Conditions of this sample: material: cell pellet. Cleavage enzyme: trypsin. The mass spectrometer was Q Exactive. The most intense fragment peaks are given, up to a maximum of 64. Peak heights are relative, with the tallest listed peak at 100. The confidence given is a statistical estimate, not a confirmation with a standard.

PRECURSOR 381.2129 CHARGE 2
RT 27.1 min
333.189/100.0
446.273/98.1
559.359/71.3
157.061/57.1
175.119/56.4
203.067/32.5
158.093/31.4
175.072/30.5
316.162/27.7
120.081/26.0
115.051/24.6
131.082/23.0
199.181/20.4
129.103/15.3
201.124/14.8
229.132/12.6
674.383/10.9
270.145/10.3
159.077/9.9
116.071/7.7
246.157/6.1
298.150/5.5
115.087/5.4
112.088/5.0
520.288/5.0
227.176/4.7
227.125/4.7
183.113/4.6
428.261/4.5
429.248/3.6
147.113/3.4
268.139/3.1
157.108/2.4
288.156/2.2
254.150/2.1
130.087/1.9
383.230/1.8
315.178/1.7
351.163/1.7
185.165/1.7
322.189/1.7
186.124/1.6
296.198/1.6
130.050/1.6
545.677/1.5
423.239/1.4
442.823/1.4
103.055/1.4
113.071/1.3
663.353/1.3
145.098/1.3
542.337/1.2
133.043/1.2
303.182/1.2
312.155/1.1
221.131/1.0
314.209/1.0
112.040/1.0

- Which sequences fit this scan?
  SDLISAR
ID confidence: 0.99

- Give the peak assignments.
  [(175.119, "y1+ +R"), (246.157, "y2+ +A"), (333.189, "y3+ +S"), (446.273, "y4+ +I"), (559.359, "y5+ +L"), (674.383, "y6+ +D"), (203.067, "b2+ +SD"), (157.108, "y1-H2O+"), (158.093, "y1-NH3+"), (229.132, "y2-NH3+"), (315.178, "y3-H2O+"), (316.162, "y3-NH3+"), (428.261, "y4-H2O+"), (429.248, "y4-NH3+"), (542.337, "y5-NH3+"), (175.072, "a2+"), (288.156, "a3+"), (131.082, "internal-SA-CO"), (159.077, "internal-SA"), (183.113, "internal-IS-H2O"), (199.181, "internal-LI-CO"), (201.124, "internal-IS"), (227.176, "internal-LI"), (296.198, "internal-LIS-H2O"), (314.209, "internal-LIS"), (112.088, "immonium R-NH3")]

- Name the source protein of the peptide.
  Histidine--tRNA ligase (hisS, A0AAE6M688, Treponema phagedenis), residues 2 to 8.

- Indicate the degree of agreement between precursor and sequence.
  m/z (calc) = 381.2112; error = +4.4 ppm.